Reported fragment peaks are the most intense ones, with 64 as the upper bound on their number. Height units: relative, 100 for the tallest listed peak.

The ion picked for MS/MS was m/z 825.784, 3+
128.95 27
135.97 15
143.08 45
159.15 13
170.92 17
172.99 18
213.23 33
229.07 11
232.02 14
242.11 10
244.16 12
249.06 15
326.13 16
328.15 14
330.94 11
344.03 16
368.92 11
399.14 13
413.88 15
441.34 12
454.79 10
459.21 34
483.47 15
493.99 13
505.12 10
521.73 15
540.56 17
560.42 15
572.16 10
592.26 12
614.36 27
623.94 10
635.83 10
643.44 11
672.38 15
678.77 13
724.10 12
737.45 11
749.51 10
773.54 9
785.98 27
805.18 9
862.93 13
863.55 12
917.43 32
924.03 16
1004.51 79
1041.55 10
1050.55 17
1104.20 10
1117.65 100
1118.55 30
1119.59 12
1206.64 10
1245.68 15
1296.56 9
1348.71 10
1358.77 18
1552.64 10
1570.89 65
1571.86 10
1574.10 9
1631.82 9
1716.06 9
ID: AVIDTELYPDLKISSSEQVIVR (0.99)
Molecular formula: C110H183N27O37
Theoretical neutral mass: 2474.3268 Da
Bond coverage: 9 of 21
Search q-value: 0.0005
Observed mass: 2474.330 Da
Stretches of unproven order: A1-D4, T5-E6, L7-Y8, D10-L11, S15-E17, Q18-R22
Interpreted peaks: 135.97 -> immonium Y | 143.08 -> a2 | 399.14 -> b4 | 459.21 -> y8++ | 614.36 -> y5 | 737.45 -> y13++ | 785.98 -> y14++ | 917.43 -> y8 | 924.03 -> y16++ | 1004.51 -> y9 | 1117.65 -> y10 | 1118.55 -> y10 isotope | 1245.68 -> y11 | 1358.77 -> y12 or b12 | 1570.89 -> y14 | 1571.86 -> y14 isotope

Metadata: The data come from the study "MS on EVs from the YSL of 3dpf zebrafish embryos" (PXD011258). Sample species: Danio rerio. The proteins had been digested by trypsin. Instrument: LTQ Orbitrap (fragmentation by HCD). Fragment m/z values are accurate only to about 0.5.